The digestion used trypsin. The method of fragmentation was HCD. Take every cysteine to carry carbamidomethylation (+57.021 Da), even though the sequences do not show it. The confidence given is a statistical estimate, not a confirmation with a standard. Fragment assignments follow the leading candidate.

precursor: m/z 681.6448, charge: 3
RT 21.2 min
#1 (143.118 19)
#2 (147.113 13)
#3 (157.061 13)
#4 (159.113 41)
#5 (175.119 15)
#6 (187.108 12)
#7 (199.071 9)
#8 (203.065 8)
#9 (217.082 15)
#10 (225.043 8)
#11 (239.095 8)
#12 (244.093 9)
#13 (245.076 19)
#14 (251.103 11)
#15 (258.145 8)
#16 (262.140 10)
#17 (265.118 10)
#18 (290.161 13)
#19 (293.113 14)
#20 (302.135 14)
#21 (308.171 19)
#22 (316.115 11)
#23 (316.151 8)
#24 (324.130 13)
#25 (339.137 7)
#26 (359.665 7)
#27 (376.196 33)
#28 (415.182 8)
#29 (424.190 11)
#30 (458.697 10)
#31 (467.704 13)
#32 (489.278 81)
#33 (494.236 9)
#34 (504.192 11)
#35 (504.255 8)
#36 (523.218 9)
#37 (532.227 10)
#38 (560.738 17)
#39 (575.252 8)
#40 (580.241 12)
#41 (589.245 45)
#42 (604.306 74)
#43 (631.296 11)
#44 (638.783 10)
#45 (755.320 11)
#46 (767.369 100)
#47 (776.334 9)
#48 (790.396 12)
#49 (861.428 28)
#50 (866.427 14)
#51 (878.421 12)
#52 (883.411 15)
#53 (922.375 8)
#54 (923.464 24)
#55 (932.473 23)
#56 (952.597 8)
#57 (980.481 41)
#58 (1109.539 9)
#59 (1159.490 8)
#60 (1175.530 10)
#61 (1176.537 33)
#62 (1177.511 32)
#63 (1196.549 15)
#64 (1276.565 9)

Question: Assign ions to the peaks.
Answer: 175.119 [y1 +R], 376.196 [y3 +SN], 489.278 [y4 +I], 604.306 [y5 +D], 767.369 [y6 +Y], 866.427 [y7 +V], 923.464 [y8 +G], 980.481 [y9 +G], 1196.549 [y11 +SE], 308.171 [b3 +GIH], 494.236 [b5 +GE], 631.296 [b6 +H], 316.151 [b6++], 359.665 [b7++ +S], 424.190 [b8++ +E], 467.704 [b9++ +S], 532.227 [b10++ +E], 560.738 [b11++ +G], 589.245 [b12++ +G], 1276.565 [b13 +V], 638.783 [b13++], 290.161 [b3-H2O], 415.182 [b8-H2O++], 458.697 [b9-H2O++], 523.218 [b10-H2O++], 1159.490 [b12-H2O], 580.241 [b12-H2O++], 143.118 [a2], 199.071 [int(SE-H2O)], 217.082 [int(SE)], 244.093 [int(EGG)], 324.130 [int(HGE)]

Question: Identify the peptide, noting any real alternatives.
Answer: GIHGEHSESEGGVYDISNR
Probability correct: 99%

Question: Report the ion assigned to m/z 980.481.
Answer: For m/z 980.481, the assignment is y9: the last 9 residues (GGVYDISNR), charge 1+.

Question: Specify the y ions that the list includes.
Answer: y1, y3, y4, y5, y6, y7, y8, y9 and y11.